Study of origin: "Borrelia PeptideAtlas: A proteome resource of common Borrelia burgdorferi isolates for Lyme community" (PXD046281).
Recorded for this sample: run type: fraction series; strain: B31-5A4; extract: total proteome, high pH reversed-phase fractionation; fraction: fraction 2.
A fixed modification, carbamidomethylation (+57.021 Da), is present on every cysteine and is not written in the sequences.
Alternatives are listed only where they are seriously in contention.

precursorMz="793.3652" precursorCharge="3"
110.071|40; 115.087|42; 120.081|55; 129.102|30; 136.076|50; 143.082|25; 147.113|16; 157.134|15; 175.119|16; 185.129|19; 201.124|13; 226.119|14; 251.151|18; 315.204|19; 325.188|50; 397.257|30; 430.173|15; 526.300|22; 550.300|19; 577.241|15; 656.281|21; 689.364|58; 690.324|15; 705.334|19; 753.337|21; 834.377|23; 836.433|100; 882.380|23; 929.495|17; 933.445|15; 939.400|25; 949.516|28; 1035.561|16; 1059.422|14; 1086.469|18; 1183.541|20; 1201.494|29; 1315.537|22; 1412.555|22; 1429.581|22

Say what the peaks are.
y1 +K 147.113, y3 +HL 397.257, y4 +E 526.300, y5 +Y 689.364, y6 +F 836.433, y7 +L 949.516, b5 656.281, b6 +P 753.337, b8 +DA 939.400, b9 +F 1086.469, b10 +D 1201.494, b11 +N 1315.537, b12 +N 1429.581, y1-18 129.102, b12-17 1412.555, internal HL 251.151, internal YEH 430.173, internal FYEH 577.241, imm(H) 110.071, imm(F) 120.081, imm(Y) 136.076

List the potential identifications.
[Acetyl]-VN[Deamidated]FDHPDAFDNNLFYEHLK
Estimated confidence: high, 98%

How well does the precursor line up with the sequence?
The theoretical m/z is 793.3623, which gives an error of +3.6 ppm.

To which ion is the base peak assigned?
The ion y6 gives the peak at m/z 836.433; it corresponds to the last 6 residues (FYEHLK), charge 1+.

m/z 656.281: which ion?
At m/z 656.281: b5, corresponding to the first 5 residues (VNFDH), charge 1+.

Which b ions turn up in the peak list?
b5, b6, b8, b9, b10, b11 and b12.